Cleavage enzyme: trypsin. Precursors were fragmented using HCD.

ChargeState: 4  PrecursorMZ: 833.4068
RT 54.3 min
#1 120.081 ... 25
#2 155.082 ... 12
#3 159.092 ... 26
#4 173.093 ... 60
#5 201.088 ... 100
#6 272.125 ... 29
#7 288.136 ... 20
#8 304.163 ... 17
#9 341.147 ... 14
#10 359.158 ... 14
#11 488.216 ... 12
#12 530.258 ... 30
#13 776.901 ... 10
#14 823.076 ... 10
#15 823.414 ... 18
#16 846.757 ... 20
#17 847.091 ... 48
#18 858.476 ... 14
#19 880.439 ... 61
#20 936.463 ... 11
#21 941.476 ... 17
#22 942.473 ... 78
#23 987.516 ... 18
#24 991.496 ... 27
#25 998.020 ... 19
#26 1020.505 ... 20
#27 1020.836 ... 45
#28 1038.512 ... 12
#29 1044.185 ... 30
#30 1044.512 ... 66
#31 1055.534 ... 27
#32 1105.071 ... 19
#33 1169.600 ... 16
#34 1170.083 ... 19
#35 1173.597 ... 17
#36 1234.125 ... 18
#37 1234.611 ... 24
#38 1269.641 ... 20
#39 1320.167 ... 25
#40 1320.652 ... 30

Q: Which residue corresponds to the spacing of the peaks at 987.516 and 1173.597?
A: Spacing 186.081 -> tryptophan (W), residue mass 186.079.

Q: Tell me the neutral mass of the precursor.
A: It is 3329.598 Da, since (m/z − 1.00728) × 4 gives that value.

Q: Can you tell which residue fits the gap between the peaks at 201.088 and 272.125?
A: The residue mass of alanine (A) is 71.037, which matches the gap of 71.037.

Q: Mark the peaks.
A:
120.081: Imm-F
159.092: Imm-W
173.093: a(2)
201.088: b(2)
272.125: b(3)
288.136: internal WT
304.163: y(2)
341.147: b(4)-18
359.158: b(4)
488.216: b(5)-18
530.258: y(4)
823.076: y(20)^3
823.414: y(20)^3+i
846.757: y(21)^3
847.091: y(21)^3+i
858.476: y(7)
880.439: y(22)^3
941.476: y(15)^2
942.473: y(23)^3
987.516: y(8)
991.496: y(24)^3
998.020: y(16)^2
1020.505: y(25)^3
1020.836: y(25)^3+i
1044.185: y(26)^3
1044.512: y(26)^3+i
1055.534: y(17)^2
1105.071: y(18)^2
1169.600: y(19)^2
1173.597: y(9)
1234.125: y(20)^2
1269.641: y(21)^2
1320.167: y(22)^2

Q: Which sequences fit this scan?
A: AEASFWTAEEVDLSKDIQHWESLKPEER
Confidence: firm, 99%